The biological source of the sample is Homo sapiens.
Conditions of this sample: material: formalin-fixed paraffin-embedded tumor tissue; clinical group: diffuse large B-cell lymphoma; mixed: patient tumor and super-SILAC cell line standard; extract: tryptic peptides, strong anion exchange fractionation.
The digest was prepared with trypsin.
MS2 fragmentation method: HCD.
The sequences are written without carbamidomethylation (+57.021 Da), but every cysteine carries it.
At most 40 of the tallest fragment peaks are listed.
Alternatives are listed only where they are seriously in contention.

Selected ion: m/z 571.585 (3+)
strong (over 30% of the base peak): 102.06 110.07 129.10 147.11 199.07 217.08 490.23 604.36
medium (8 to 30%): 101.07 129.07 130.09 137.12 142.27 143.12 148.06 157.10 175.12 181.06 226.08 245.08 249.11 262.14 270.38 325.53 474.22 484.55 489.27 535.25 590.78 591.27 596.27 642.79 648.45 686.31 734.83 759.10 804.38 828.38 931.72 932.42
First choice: EDPSSQHQEAN(+0.98)NLDK (prob. 0.85); else EDPSSQHQ(+0.98)EANNLDK (prob. 0.05); else EDPSSQHQEANN(+0.98)LDK (prob. 0.05)
The peaks do not settle the modification site.
Modifications: deamidation on N11; Theoretical neutral mass: 1711.7285 Da; Intensity explained: 58%; Cleavages seen: 9 of 14; From protein: Sodium/hydrogen exchanger 9 (SLC9A9, Q8IVB4); Order taken from the database: E1-D2, S5-Q6, E9-N11, N12-L13
Annotation (first sequence):
129.10 → y1-H2O
147.11 → y1
490.23 → y13+++
102.06 → a1
110.07 → Imm-H
217.08 → a2
262.14 → y2
734.83 → y13++
489.27 → y4
245.08 → b2
130.09 → y1-NH3
101.07 → Imm-Q
642.79 → y11++
804.38 → y7
686.31 → y12++
535.25 → y9++
932.42 → y8